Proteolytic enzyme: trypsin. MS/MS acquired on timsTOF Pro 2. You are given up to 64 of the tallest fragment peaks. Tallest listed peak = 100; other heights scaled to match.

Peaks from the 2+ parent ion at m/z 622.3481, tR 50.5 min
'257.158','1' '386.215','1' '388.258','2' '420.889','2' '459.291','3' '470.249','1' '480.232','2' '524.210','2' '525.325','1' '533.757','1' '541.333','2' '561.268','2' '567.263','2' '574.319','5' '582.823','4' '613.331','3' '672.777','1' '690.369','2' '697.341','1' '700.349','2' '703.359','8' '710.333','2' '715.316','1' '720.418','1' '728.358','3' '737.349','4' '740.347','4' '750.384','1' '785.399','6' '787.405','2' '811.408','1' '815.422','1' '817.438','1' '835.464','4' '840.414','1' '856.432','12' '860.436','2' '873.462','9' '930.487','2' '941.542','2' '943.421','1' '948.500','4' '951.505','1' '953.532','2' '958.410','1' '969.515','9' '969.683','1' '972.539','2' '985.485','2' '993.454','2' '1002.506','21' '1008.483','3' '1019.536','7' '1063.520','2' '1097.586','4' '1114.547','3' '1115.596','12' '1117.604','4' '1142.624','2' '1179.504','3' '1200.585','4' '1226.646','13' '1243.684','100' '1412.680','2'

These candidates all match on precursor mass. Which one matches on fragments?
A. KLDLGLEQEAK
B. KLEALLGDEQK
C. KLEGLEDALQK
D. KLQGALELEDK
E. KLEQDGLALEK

Result: C, KLEGLEDALQK. The b and y ion matches total 3 for A, 5 for B, 12 for C, 4 for D and 4 for E.

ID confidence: 99%
Annotation: 257.158 -> y2-H2O, 388.258 -> y3, 459.291 -> y4, 541.333 -> b5, 574.319 -> y5, 613.331 -> parent-H2O++, 703.359 -> y6, 785.399 -> b7, 856.432 -> b8, 873.462 -> y8, 951.505 -> b9-H2O, 969.515 -> b9, 985.485 -> y9-NH3, 1002.506 -> y9, 1097.586 -> b10, 1115.596 -> y10, 1243.684 -> parent